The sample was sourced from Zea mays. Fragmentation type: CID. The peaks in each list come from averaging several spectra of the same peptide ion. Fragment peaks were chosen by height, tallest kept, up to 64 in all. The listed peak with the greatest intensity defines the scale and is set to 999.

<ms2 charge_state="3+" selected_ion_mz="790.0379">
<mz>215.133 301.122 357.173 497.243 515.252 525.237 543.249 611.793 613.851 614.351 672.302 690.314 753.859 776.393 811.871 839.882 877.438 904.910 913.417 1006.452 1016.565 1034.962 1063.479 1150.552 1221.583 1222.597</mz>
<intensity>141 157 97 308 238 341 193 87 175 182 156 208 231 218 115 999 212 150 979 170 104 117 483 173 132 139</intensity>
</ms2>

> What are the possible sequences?
#1 ELGGWFGDGEVASWTHLSTYR - 0.99

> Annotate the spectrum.
776.393,y6+
877.438,y7+
1150.552,y9+
1221.583,y10+
753.859,y13++
839.882,y15++
913.417,y16++
1006.452,y17++
1034.962,y18++
1063.479,y19++
357.173,b4+
543.249,b5+
690.314,b6+
904.910,y16-NH3++
525.237,b5-H2O+
672.302,b6-H2O+
215.133,a2+
515.252,a5+
301.122,int. GGW
1222.597,y10+ M+1